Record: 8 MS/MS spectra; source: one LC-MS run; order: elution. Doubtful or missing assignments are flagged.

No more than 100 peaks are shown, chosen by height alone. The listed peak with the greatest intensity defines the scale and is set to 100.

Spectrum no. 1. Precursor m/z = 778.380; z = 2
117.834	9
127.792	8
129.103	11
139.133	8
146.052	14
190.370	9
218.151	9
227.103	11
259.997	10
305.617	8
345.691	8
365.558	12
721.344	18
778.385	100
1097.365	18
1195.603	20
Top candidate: no peptide assigned
Neutral mass: 1554.745 Da

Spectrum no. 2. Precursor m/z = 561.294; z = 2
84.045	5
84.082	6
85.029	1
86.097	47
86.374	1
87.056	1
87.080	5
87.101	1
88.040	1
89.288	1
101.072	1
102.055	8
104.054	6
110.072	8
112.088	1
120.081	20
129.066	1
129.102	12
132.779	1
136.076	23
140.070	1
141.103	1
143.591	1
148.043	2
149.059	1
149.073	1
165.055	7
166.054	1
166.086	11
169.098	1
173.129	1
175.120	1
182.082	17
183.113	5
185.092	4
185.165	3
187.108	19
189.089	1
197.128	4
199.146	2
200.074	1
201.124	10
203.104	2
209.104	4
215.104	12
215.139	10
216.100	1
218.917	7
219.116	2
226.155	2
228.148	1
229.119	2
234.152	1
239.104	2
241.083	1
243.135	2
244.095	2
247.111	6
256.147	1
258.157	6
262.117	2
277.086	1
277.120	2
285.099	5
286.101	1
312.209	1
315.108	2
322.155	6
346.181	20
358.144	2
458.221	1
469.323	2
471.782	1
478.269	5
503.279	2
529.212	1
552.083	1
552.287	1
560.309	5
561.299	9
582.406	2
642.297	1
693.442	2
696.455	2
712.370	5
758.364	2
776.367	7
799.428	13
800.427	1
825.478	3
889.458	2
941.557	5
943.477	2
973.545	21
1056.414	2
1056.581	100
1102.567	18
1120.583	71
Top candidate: not identified
Neutral mass: 1120.573 Da

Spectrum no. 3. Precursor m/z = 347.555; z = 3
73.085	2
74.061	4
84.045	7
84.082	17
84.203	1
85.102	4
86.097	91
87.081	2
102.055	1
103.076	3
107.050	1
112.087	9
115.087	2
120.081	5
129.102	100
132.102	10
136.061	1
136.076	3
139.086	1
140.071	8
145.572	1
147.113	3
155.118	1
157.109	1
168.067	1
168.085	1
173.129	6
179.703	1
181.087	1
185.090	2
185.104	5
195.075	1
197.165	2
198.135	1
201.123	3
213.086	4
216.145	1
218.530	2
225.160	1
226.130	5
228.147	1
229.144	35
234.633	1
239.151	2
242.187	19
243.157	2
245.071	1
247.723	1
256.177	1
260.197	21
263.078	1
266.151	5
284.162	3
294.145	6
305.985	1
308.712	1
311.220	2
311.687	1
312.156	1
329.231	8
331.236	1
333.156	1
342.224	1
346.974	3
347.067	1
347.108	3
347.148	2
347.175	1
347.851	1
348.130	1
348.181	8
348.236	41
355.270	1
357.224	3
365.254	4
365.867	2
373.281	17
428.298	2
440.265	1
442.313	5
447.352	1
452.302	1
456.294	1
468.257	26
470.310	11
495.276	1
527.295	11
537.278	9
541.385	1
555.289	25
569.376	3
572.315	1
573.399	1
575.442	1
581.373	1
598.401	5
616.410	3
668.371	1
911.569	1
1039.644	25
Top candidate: PVDRSLLKL (very likely, 95%)
Taxon: Homo sapiens
Neutral mass: 1039.643 Da
What each peak is: 132.102 -> y1; 260.197 -> y2; 373.281 -> y3; 573.399 -> y5; 365.254 -> y6++; 312.156 -> b3; 468.257 -> b4; 234.633 -> b4++; 555.289 -> b5; 668.371 -> b6; 242.187 -> y2-H2O; 355.270 -> y3-H2O; 294.145 -> b3-H2O; 537.278 -> b5-H2O; 284.162 -> a3; 440.265 -> a4; 527.295 -> a5; 357.224 -> RSL internal; 470.310 -> RSLL internal; 84.082 -> immonium K-NH3; 86.097 -> immonium L/I; 112.087 -> immonium R-NH3

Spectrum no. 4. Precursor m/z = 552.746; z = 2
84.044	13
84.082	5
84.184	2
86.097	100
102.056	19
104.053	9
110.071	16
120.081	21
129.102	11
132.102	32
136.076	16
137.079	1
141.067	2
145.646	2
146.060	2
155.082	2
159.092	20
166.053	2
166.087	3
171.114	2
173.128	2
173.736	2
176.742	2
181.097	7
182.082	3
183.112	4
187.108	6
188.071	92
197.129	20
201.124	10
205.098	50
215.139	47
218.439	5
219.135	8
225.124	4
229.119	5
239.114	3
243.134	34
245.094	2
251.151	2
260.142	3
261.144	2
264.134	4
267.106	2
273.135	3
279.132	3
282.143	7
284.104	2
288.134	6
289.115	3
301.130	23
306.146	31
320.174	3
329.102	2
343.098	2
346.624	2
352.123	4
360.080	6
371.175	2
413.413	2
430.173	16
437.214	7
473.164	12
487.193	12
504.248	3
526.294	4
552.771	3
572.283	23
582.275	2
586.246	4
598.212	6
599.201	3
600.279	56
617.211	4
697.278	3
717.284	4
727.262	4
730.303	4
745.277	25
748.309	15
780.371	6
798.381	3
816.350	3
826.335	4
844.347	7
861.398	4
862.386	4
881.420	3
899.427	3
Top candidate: THDEDFVEL (likely, 80%); alternatively other (long shot, 20%)
Neutral mass: 1103.477 Da
What each peak is: 132.102 -> y1; 239.114 -> b2; 598.212 -> b5; 745.277 -> b6; 844.347 -> b7; 243.134 -> y2-H2O; 727.262 -> b6-H2O; 826.335 -> b7-H2O; 717.284 -> a6; 816.350 -> a7; 84.044 -> immonium E-H2O; 86.097 -> immonium L/I; 102.056 -> immonium E; 110.071 -> immonium H; 120.081 -> immonium F
Apparently also in the isolation window: YHEGLPTTW, 2+, precursor 552.26. Ions: 205.098 -> y1; 301.130 -> b2; 306.146 -> y2; 430.173 -> b3; 487.193 -> b4; 504.248 -> y4; 600.279 -> b5; 798.381 -> b7; 899.427 -> b8

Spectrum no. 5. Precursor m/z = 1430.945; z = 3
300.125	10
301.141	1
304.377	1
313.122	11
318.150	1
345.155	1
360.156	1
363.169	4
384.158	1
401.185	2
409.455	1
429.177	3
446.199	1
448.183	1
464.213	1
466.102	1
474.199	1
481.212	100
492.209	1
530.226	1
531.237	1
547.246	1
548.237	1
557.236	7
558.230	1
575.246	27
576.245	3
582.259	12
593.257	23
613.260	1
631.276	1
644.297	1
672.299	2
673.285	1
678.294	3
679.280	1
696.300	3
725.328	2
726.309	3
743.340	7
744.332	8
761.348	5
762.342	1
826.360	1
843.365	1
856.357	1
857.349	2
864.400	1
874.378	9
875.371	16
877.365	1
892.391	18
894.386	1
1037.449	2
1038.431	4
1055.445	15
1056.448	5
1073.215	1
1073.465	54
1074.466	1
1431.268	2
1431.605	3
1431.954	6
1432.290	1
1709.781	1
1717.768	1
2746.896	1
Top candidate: no confident match
Neutral mass: 4289.813 Da

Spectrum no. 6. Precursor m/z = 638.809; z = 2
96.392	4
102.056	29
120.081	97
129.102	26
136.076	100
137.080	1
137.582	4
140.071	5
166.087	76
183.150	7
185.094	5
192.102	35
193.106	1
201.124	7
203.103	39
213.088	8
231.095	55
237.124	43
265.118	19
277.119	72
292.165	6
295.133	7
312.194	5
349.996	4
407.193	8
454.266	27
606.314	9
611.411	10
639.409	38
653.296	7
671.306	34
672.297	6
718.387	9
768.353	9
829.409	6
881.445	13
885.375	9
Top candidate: YTYKDPITEF (very likely, 95%)
Taxon: Homo sapiens
Neutral mass: 1275.603 Da
What each peak is: 166.087 -> y1; 295.133 -> y2; 606.314 -> y5; 265.118 -> b2; 671.306 -> b5; 768.353 -> b6; 881.445 -> b7; 277.119 -> y2-H2O; 653.296 -> b5-H2O; 237.124 -> a2; 185.094 -> DP-CO internal; 213.088 -> DP internal; 292.165 -> YK internal; 312.194 -> PIT internal; 407.193 -> YKD internal; 454.266 -> KDPI internal; 102.056 -> immonium E; 120.081 -> immonium F; 136.076 -> immonium Y; 137.080 -> immonium Y 13C

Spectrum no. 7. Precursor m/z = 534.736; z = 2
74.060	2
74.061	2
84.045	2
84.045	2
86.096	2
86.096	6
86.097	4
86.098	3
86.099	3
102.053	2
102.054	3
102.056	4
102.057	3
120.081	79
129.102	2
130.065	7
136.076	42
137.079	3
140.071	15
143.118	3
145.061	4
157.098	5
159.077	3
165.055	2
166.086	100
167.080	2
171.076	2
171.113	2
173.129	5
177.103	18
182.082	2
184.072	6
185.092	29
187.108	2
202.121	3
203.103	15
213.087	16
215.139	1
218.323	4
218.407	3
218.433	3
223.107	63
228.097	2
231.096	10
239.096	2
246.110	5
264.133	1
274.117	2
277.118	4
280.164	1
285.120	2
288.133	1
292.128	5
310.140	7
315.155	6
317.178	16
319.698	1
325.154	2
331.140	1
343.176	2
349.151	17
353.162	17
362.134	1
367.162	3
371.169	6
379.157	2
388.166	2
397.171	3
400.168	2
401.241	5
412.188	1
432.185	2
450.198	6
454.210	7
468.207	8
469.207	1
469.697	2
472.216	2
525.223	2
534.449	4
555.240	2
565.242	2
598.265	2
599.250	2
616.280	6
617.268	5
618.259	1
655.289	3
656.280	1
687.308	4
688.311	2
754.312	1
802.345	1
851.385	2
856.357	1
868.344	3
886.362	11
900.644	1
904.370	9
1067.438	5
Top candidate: ETPSWTGSGF (near certain, 98%)
Taxon: Homo sapiens
Neutral mass: 1067.457 Da
What each peak is: 166.086 -> y1; 223.107 -> y2; 310.140 -> y3; 367.162 -> y4; 468.207 -> y5; 231.096 -> b2; 292.128 -> y3-H2O; 349.151 -> y4-H2O; 450.198 -> y5-H2O; 213.087 -> b2-H2O; 397.171 -> b4-H2O; 102.054 -> a1; 203.103 -> a2; 145.061 -> GS internal; 157.098 -> PS-CO internal; 159.077 -> TG internal; 167.080 -> PS-H2O internal; 185.092 -> PS internal; 228.097 -> TGS-H2O internal; 246.110 -> TGS internal; 274.117 -> SW internal; 288.133 -> WT internal; 353.162 -> PSW-H2O internal; 371.169 -> PSW internal; 432.185 -> SWTG internal; 472.216 -> TPSW internal; 74.060 -> immonium T; 84.045 -> immonium E-H2O; 120.081 -> immonium F; 469.207 -> y5 13C

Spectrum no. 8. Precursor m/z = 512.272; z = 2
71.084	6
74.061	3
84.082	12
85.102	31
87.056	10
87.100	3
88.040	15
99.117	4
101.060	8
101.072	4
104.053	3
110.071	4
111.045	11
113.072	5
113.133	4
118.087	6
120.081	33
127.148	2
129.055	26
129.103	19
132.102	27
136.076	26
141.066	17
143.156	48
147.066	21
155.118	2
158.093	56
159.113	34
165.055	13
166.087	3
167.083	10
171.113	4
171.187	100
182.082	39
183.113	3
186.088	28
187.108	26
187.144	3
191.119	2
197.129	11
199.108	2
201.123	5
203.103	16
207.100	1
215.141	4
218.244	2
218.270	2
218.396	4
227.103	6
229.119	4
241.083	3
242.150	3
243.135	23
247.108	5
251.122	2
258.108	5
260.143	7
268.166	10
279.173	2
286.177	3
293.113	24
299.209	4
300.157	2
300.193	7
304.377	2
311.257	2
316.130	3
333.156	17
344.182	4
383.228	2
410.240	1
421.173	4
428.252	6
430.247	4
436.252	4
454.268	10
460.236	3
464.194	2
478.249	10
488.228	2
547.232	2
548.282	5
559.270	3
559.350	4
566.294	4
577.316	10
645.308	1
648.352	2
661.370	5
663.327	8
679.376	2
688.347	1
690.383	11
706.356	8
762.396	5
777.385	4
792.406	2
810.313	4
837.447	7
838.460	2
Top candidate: no confident match
Neutral mass: 1022.529 Da
A peptide near this m/z would explain some peaks: NAFMKAVEL, 2+, precursor 511.77. Ions: 132.102 -> y1; 186.088 -> b2; 333.156 -> b3; 464.194 -> b4; 663.327 -> b6; 690.383 -> y6; 762.396 -> b7

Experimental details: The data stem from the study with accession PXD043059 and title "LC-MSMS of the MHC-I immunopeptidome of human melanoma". The analysed material came from Homo sapiens. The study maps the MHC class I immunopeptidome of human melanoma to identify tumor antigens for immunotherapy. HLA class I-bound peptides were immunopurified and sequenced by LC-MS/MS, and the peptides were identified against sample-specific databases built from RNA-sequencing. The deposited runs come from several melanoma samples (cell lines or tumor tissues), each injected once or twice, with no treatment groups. Sample conditions: extract: MHC class I immunoprecipitated peptides. Protease treatment was omitted before the peptides were measured. Instrument used: orbitrap.